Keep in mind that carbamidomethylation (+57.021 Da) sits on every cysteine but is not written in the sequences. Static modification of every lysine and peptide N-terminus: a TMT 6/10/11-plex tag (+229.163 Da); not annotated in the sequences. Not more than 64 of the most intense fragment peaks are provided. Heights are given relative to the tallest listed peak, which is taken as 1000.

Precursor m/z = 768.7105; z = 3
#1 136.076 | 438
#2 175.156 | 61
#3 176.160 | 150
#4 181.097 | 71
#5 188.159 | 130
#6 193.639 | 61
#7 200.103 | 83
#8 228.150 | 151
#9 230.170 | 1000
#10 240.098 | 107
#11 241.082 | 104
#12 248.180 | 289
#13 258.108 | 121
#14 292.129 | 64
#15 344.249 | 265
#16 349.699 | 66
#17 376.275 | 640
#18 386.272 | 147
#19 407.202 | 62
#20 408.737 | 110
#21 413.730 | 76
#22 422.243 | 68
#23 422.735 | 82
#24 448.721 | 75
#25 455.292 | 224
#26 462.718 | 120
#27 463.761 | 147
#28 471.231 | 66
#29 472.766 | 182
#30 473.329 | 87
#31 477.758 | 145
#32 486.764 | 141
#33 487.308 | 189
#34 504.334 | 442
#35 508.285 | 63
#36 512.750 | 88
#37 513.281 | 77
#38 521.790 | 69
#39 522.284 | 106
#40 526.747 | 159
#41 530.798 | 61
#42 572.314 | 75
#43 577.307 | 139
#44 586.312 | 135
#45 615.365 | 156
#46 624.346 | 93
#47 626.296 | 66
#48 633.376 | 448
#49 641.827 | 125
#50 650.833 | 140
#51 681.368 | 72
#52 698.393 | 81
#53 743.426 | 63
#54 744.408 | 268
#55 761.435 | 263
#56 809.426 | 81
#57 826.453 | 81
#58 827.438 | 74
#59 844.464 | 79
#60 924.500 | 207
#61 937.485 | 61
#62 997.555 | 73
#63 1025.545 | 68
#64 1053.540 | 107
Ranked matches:
#1 RS(+79.97)WGQQAQEYQEQK	confident
Modified residues: phosphorylation on S2
Chemical formula: C91[13C]8H153N26[15N]2O33P
Precursor mass error: -0.2 ppm
Cleavages seen: 9 of 13
From protein: F-actin-uncapping protein LRRC16A (CARMIL1, Q5VZK9)
Labelled peaks:
136.076	imm. Y
193.639	b1²⁺
200.103	int. QA
228.150	b2-H3PO4²⁺
230.170	whole tag
240.098	int. QE-H2O
258.108	int. QE
292.129	int. YQ
349.699	b4-H3PO4²⁺
376.275	y1
386.272	b1
413.730	b5-H3PO4²⁺
455.292	b2-H3PO4
462.718	b5²⁺
477.758	b6-H3PO4²⁺
487.308	y2-NH3
504.334	y2
513.281	b7-H3PO4²⁺
526.747	b6²⁺
577.307	b8-H3PO4²⁺
615.365	y3-H2O
626.296	b8²⁺
633.376	y3
641.827	b9-H3PO4²⁺
698.393	b4-H3PO4
743.426	y4-H2O
744.408	y4-NH3
761.435	y4
826.453	b5-H3PO4
924.500	y5
1025.545	b7-H3PO4
1053.540	y6

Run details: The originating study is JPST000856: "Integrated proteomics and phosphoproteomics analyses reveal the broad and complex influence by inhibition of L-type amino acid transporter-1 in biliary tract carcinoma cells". The material is from Homo sapiens. Conditions of this sample: strain: KKU-213; material: biliary tract cancer cells; extract: IMAC phosphopeptide enrichment. The protease used was trypsin. Spectra from Q Exactive.